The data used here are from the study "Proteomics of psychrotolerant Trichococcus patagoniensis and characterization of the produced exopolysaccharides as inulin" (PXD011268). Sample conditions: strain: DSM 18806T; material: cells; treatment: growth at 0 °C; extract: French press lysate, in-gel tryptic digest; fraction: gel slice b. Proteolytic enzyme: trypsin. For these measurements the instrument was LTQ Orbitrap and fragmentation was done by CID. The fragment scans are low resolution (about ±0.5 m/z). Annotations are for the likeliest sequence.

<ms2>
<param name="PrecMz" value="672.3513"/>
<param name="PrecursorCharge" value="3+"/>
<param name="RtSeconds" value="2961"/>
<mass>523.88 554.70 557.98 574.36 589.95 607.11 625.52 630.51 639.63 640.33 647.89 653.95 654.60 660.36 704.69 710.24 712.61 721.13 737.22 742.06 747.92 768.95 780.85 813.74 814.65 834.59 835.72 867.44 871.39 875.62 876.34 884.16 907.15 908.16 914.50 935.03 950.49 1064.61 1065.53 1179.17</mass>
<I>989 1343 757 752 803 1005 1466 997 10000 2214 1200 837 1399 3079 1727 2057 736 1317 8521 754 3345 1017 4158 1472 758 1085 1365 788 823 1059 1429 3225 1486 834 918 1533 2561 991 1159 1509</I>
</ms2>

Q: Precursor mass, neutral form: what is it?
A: (m/z − 1.00728) × 3 = 2014.032 Da.

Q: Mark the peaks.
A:
y5+	574.36
y6+	737.22
y8+	950.49
y10++	554.70
y11++	647.89
y12++	704.69
y13++	768.95
b5+	607.11
b7+	907.15
b10+	1179.17
b11++	639.63
b14++	834.59
b15++	884.16
b16++	935.03
b6+ or b12++	721.13
b7+ M+1	908.16

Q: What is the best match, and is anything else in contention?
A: YTTIQNWSANVYNLVTK - very strong, 99%

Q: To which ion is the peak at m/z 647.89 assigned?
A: Peak m/z 647.89 -> y11++: the last 11 residues (WSANVYNLVTK), charge 2+.